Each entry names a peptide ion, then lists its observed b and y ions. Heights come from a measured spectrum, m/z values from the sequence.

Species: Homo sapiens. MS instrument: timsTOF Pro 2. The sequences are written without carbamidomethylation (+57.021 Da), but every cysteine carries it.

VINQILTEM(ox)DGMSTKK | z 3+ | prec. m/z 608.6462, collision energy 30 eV
327.203 12 (b3);
455.261 19 (b4);
463.287 29 (y4);
568.345 38 (b5);
572.255 26 (y10²⁺);
594.328 32 (y5);
628.797 65 (y11²⁺);
651.349 21 (y6);
685.339 28 (y12²⁺);
749.368 53 (y13²⁺);
766.376 11 (y7);
806.389 100 (y14²⁺);
862.932 28 (y15²⁺);
913.412 25 (y8);
1042.454 7 (y9);
1143.502 22 (y10);
1256.586 22 (y11)

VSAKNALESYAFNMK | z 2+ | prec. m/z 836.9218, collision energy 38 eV
278.153 96 (y2);
500.283 67 (b5);
539.265 42 (y4);
571.320 100 (b6);
610.302 55 (y5);
684.404 16 (b7);
813.446 55 (b8);
860.397 67 (y7);
900.479 84 (b9);
989.440 46 (y8);
1063.542 80 (b10);
1102.524 43 (y9);
1173.561 58 (y10);
1281.647 33 (b12);
1287.604 14 (y11);
1395.690 33 (b13);
1415.699 54 (y12)

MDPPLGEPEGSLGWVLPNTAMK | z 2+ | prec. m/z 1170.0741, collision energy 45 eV
661.334 35 (y6);
740.328 53 (b7);
774.418 100 (y7);
873.486 87 (y8);
1116.587 79 (y10)

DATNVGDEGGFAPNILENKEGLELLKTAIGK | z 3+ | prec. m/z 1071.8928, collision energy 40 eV
501.230 81 (b5);
558.252 29 (b6);
673.279 70 (b7);
802.321 36 (b8);
821.972 79 (y15²⁺);
878.514 63 (y16²⁺);
972.609 61 (y9);
1076.123 100 (y20²⁺);
1206.678 14 (y23²⁺);
1271.200 59 (y24²⁺);
1357.224 36 (y26²⁺);
1463.780 34 (y28²⁺)

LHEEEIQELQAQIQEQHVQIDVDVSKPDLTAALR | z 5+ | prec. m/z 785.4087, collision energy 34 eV
440.214 68 (b7²⁺);
625.307 98 (b10²⁺);
660.825 100 (b11²⁺);
724.854 79 (b12²⁺);
751.362 15 (b6);
781.396 86 (b13²⁺);
856.489 60 (y8);
1008.463 29 (b8);
1071.616 29 (y10);
1249.606 65 (b10)

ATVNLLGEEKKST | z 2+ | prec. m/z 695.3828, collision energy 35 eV
386.203 51 (b4);
463.287 60 (y4);
499.287 59 (b5);
592.330 100 (y5);
612.372 41 (b6);
721.373 26 (y6);
778.394 86 (y7);
798.436 19 (b8);
891.478 24 (y8);
1004.562 20 (y9);
1118.605 33 (y10);
1183.668 32 (b11);
1217.674 30 (y11);
1318.721 31 (y12)

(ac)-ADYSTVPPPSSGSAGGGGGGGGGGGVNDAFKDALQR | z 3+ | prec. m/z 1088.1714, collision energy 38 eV
392.145 48 (b3);
416.262 30 (y3);
479.177 28 (b4);
580.225 25 (b5);
589.302 31 (y10²⁺);
679.293 100 (b6);
776.346 21 (b7);
895.432 19 (y20²⁺);
948.526 14 (y8);
1103.515 34 (y26²⁺);
1147.031 50 (y27²⁺);
1244.084 13 (y29²⁺);
1292.610 95 (y30²⁺);
1342.145 42 (y31²⁺);
1392.668 6 (y32²⁺);
1436.184 18 (y33²⁺)